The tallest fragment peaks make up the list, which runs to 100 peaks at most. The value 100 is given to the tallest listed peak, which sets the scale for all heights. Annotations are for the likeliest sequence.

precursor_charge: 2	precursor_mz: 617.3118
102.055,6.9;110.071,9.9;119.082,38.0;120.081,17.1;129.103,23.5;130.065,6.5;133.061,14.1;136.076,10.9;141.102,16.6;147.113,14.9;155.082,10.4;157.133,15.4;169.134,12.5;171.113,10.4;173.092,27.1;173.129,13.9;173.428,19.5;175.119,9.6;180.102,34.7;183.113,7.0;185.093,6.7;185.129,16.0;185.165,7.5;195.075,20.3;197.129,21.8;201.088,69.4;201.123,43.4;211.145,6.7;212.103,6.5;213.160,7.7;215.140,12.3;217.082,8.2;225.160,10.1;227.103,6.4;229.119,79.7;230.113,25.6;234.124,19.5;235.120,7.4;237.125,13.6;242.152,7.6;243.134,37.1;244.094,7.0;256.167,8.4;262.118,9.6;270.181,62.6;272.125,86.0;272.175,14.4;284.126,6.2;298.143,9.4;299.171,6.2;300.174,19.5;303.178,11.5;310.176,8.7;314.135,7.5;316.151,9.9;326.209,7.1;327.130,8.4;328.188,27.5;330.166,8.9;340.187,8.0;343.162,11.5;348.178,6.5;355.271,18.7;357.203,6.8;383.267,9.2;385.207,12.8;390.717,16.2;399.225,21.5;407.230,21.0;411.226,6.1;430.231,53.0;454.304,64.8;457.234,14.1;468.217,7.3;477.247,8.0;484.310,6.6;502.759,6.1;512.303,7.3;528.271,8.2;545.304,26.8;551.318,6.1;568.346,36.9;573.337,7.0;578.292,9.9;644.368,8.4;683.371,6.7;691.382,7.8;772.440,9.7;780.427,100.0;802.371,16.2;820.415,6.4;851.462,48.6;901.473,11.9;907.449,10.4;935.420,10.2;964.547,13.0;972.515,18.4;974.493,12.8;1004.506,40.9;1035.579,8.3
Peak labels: immonium E (102.055); y1-H2O (129.103); y1 (147.113); b2-H2O (212.103); b2 (230.113); a3 (299.171); y4 (477.247); y9(2+) (502.759); y5 (578.292); y6 (691.382); y7 (820.415); y8 (907.449); y9 (1004.506)
ID: TQPSELTGSWK
Confidence: highly likely, 90%
Mods: none; Theoretical neutral mass: 1232.6037 Da; Intensity explained: 10%; Measured neutral mass: 1232.609 Da

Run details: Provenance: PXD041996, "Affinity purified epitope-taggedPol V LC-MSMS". The material is from Arabidopsis thaliana. Protein cleavage by trypsin. The fragmentation method was HCD, and the measurements were made on Q Exactive.